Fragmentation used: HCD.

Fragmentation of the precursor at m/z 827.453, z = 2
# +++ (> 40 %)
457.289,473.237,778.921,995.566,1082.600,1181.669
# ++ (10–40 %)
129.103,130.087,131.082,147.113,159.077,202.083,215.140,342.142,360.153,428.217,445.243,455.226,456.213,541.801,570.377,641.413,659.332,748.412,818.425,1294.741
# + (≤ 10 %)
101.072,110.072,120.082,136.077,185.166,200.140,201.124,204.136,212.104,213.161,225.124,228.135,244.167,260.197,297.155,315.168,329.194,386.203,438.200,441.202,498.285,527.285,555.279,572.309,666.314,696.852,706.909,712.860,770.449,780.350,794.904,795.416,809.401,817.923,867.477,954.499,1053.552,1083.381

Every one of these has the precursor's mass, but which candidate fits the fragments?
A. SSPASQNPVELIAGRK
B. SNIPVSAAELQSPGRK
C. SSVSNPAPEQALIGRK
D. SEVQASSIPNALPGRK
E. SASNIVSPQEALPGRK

Candidate E.

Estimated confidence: 99%
Ion assignments: {"101.072": "Imm-Q", "129.103": "y1-H2O", "130.087": "y1-NH3", "131.082": "a2", "147.113": "y1", "159.077": "b2", "185.166": "int(IV-CO)", "200.140": "int(NI-CO)", "202.083": "int(SN)", "213.161": "int(IV)", "228.135": "int(NI)", "297.155": "int(SNI-H2O)", "315.168": "int(SNI)", "342.142": "b4-H2O", "360.153": "b4", "386.203": "int(ASNI)", "445.243": "a5", "455.226": "b5-H2O", "456.213": "b5-NH3", "457.289": "y4", "473.237": "b5", "498.285": "y9^2", "541.801": "y10^2", "555.279": "b6-NH3", "570.377": "y5", "572.309": "b6", "641.413": "y6", "659.332": "b7", "748.412": "y14^2", "770.449": "y7", "995.566": "y9", "1082.600": "y10", "1181.669": "y11", "1294.741": "y12"}